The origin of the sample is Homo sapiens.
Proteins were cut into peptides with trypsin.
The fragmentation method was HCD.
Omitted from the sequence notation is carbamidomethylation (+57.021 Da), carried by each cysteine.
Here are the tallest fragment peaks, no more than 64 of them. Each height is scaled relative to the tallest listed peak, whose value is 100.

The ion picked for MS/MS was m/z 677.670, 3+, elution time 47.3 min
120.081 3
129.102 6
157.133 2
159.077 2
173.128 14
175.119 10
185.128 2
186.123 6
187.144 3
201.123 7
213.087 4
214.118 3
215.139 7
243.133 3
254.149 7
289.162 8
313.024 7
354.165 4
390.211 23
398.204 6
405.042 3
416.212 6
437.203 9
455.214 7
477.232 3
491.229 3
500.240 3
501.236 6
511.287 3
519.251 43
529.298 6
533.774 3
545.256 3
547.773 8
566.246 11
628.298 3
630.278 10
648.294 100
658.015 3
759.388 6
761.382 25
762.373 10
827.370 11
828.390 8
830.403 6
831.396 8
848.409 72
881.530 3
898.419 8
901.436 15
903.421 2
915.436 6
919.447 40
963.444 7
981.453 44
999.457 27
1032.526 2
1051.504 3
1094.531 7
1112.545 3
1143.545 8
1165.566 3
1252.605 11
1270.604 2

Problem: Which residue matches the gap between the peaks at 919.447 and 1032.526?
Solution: It works out to 113.079, which fits leucine or isoleucine (L/I) (residue mass 113.084).

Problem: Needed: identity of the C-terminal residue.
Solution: Arginine (R)

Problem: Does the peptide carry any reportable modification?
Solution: Yes, the peptide carries cyclisation to pyroglutamate on the N-terminus.

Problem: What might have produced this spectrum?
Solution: [Gln->pyro-Glu]-QELTEKDATIASLEETNR
Confidence in the match: 99%

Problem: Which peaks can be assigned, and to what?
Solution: 648.294 is y5, 848.409 is y7, 981.453 is b9-H2O, 519.251 is y4, 919.447 is y8, 999.457 is b9, 761.382 is y6, 390.211 is y3, 901.436 is y8-H2O, 173.128 is internal SL-CO, 827.370 is b7, 1252.605 is b12-H2O, 566.246 is b5-H2O, 630.278 is y5-H2O, 175.119 is y1, 437.203 is b4-H2O, 289.162 is y2, 898.419 is b8, 547.773 is b10-H2O 2+, 1094.531 is b10-H2O, 201.123 is internal SL, 215.139 is internal LT, 455.214 is b4, 416.212 is internal KDAT, 501.236 is y4-H2O, 830.403 is y7-H2O, 213.087 is a2, 354.165 is b3, 491.229 is b9-H2O 2+, 1112.545 is b10, 187.144 is internal LT-CO, 243.133 is internal EL, 1165.566 is b11-H2O, 157.133 is internal IA-CO, 185.128 is internal IA, 1032.526 is y9, 1270.604 is b12, 159.077 is internal AS

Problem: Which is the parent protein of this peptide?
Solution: Rho-associated protein kinase 2 (ROCK2, O75116), residues 959 to 976.